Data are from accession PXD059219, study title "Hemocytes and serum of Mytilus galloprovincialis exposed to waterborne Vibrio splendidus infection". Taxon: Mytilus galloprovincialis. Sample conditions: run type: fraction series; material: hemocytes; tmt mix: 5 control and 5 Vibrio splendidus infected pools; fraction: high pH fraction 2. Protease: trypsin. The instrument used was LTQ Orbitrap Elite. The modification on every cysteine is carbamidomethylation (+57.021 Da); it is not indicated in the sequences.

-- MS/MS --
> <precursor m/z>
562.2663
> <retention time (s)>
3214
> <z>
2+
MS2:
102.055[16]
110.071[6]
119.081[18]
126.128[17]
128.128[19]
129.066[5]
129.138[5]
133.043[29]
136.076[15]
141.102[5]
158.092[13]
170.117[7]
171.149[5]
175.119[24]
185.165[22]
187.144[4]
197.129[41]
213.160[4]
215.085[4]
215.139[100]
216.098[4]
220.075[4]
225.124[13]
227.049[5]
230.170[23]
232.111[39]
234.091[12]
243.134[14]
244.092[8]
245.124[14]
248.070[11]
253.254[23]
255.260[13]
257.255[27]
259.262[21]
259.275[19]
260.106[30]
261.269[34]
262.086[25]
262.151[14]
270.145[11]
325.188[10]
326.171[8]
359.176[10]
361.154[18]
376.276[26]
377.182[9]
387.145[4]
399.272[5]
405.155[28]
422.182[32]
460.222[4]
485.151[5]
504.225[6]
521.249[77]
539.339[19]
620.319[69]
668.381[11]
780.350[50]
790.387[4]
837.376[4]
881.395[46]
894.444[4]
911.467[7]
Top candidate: ELTCVVCSR 0.99
Mass error: +1.7 ppm; Bond coverage: 7 of 8; From protein: Short-chain collagen C4-like (MGAL_10B071522, A0A8B6FWC5); Species: Mytilus galloprovincialis
Annotation: 175.119: y1, 262.151: y2, 422.182: y3, 521.249: y4, 620.319: y5, 780.350: y6, 881.395: y7, 243.134: b2, 158.092: y1-17, 245.124: y2-17, 405.155: y3-17, 504.225: y4-17, 225.124: b2-18, 326.171: b3-18, 102.055: a1, 215.139: a2, 220.075: internal-CS-28, 232.111: internal-CV-28, 234.091: internal-TC-28, 248.070: internal-CS, 260.106: internal-CV, 262.086: internal-TC, 359.176: internal-CVV, 361.154: internal-TCV, 460.222: internal-TCVV, 133.043: immonium C(cam)